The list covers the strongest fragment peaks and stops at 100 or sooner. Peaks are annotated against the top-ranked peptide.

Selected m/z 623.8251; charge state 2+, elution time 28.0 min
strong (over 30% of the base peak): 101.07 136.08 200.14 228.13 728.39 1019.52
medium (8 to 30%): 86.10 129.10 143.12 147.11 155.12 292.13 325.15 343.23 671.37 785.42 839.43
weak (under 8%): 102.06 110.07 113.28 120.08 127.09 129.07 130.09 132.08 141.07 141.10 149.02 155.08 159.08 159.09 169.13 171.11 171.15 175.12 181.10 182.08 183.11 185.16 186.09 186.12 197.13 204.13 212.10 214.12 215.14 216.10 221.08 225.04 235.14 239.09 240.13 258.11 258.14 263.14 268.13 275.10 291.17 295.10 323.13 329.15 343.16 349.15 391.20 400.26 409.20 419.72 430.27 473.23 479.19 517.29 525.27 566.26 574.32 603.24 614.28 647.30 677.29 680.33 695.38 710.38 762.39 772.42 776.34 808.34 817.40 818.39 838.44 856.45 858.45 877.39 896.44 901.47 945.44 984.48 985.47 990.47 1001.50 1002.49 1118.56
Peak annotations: 147.11 y(1) +K, 343.23 y(3) +PV, 430.27 y(4) +S, 517.29 y(5) +S, 574.32 y(6) +G, 671.37 y(7) +P, 728.39 y(8) +G, 856.45 y(9) +Q, 1019.52 y(10) +Y, 129.07 b(1) +[+57.0215]-A, 228.13 b(2) +V, 391.20 b(3) +Y, 129.10 y(1)-H2O, 130.09 y(1)-NH3, 710.38 y(8)-H2O, 838.44 y(9)-H2O, 839.43 y(9)-NH3, 419.72 y(9)-H2O²⁺, 1001.50 y(10)-H2O, 1002.49 y(10)-NH3, 101.07 a(1), 200.14 a(2), 127.09 int(GP-CO), 155.08 int(GP), 169.13 int(PV-CO), 186.09 int(QG), 197.13 int(PV), 212.10 int(GPG), 235.14 int(VY-CO), 263.14 int(VY), 292.13 int(YQ), 329.15 int(PGSS), 349.15 int(YQG), 525.27 int(PGSSPV), 136.08 imm Y
Plausible peptides: {"[+57.0215]-AVYQGPGSSPVK": "more likely than not, 80%"}
Measured neutral mass: 1245.636 Da

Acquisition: The sample was digested using trypsin. Note that fragmentation was by HCD.